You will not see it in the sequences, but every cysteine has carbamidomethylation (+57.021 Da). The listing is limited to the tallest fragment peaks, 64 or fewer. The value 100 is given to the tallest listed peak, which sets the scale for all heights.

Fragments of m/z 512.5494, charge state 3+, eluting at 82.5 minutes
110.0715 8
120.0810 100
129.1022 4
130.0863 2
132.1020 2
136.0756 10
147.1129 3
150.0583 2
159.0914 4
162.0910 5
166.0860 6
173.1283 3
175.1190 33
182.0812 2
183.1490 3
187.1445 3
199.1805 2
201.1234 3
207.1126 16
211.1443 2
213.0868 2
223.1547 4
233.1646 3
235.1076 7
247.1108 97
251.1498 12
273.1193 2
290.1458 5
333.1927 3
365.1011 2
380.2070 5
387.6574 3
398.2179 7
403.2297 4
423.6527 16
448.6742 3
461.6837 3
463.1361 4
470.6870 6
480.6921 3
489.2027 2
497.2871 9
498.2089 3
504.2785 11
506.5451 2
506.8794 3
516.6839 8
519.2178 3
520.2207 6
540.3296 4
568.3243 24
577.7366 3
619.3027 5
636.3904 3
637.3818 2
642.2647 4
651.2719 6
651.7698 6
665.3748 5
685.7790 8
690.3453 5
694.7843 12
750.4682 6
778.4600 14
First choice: FSFDVPDADTIDR + a calcium ion in place of two protons (+37.947 Da) (site open)
ID confidence: 90%
Fragment annotation: imm. F = 120.0810, y1+ = 175.1190, a2+ = 207.1126, b2+ = 235.1076, y2-NH3+ = 273.1193, y2+ = 290.1458, y3+ = 403.2297, y8-H2O++ = 461.6837, y8++ = 470.6870, y4+ = 504.2785, p-H2O+++ = 506.5451, p-NH3+++ = 506.8794, y9++ = 520.2207, y10++ = 577.7366, y5+ = 619.3027, y11-H2O++ = 642.2647, y11++ = 651.2719, y11++ M+1 = 651.7698, y12-H2O++ = 685.7790, y6+ = 690.3453, y12++ = 694.7843

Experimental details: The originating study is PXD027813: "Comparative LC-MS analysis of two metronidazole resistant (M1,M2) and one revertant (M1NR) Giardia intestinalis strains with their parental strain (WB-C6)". Sample origin: Giardia lamblia ATCC 50803. The peptides result from digestion with trypsin. Instrument and fragmentation method: Q Exactive Plus, HCD.